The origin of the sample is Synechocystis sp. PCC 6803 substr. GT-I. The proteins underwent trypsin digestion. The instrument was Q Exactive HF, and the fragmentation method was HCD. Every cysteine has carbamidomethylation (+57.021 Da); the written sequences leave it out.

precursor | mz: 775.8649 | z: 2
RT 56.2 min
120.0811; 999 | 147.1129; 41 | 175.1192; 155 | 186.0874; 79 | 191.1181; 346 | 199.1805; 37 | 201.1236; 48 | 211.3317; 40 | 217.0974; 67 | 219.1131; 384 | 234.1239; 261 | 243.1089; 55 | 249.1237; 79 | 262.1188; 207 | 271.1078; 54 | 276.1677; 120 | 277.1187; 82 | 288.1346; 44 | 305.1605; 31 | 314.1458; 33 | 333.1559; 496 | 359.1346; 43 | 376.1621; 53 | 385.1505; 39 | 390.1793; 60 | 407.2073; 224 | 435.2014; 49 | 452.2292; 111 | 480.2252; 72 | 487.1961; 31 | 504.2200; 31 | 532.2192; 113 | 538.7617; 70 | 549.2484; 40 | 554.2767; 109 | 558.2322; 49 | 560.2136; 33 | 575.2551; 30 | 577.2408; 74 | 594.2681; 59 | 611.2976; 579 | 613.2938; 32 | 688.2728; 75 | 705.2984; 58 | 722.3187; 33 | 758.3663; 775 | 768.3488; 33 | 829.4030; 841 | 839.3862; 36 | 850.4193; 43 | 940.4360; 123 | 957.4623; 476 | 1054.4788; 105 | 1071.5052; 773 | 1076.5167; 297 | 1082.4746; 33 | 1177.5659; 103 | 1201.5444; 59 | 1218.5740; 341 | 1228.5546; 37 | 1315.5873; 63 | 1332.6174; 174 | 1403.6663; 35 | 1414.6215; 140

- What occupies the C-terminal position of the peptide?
  Arginine (R).

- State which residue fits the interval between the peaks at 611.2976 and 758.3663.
  Here the gap is 147.0687, a match for phenylalanine (F) with its residue mass of 147.0684.

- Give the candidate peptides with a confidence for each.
  FANFNQAFGFMTR
Conf.: high, 99%

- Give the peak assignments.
  120.08  immonium F
175.12  y1
186.09  internal AN
191.12  a2
219.11  b2
234.12  internal NF-CO
243.11  internal NQ
262.12  internal NF
276.17  y2
305.16  a3
314.15  internal NQA
333.16  b3
376.16  internal NFN
390.18  y3-NH3
407.21  y3
452.23  a4
480.23  b4
504.22  internal NFNQ
554.28  y4
577.24  b5-NH3
594.27  b5
611.30  y5
705.30  b6-NH3
758.37  y6
829.40  y7
940.44  b8
957.46  y8
1054.48  y9-NH3
1071.51  y9
1201.54  y10-NH3
1218.57  y10
1315.59  y11-NH3
1332.62  y11
1403.67  y12

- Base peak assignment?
  The ion at m/z 120.0811 is immonium F, corresponding to the immonium ion of phenylalanine.

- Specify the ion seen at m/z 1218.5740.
  It is y10 at m/z 1218.5740: the last 10 residues (FNQAFGFMTR), charge 1+.

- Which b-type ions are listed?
  b2, b3, b4, b5 and b8.

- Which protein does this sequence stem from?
  Putative pterin-4-alpha-carbinolamine dehydratase (ssl2296, P73790), residues 35 to 47.